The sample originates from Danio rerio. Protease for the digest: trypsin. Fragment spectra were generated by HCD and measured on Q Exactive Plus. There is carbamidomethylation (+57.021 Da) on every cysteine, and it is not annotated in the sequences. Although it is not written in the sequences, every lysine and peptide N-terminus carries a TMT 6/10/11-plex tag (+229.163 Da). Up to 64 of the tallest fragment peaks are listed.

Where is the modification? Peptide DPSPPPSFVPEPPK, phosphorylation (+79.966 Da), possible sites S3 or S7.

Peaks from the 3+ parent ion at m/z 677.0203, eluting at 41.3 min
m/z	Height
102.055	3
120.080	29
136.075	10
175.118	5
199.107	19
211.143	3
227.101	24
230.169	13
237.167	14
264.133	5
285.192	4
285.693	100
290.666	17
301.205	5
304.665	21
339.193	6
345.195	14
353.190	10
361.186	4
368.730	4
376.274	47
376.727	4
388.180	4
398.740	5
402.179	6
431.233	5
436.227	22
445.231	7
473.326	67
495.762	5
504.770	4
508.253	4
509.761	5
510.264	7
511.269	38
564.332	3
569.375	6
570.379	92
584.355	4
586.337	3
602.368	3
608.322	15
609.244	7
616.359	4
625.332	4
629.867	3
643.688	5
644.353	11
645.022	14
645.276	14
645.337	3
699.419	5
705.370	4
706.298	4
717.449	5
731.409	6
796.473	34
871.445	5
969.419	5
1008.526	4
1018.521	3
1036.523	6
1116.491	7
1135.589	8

Ion evidence (b3 at 609.244 and b4 at 706.298) fits S3, not S7. S3 carries the modification: DPS[Phospho]PPPSFVPEPPK.

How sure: 99%
Assignments: 376.27 (y1); 473.33 (y2); 237.17 (y2 2+); 570.38 (y3); 285.69 (y3 2+); 699.42 (y4); 796.47 (y5); 398.74 (y5 2+); 345.20 (b1); 609.24 (b3); 706.30 (b4); 511.27 (b3-H3PO4); 608.32 (b4-H3PO4); 705.37 (b5-H3PO4); 969.42 (b7-H2O); 1036.52 (b8-H3PO4); 1116.49 (b8-H2O); 1135.59 (b9-H3PO4); 644.35 (precursor-H3PO4 3+); 199.11 (internal PE-CO); 227.10 (internal PE); 625.33 (internal PPPSFV); 102.06 (immonium E); 120.08 (immonium F); 230.17 (cleaved tag)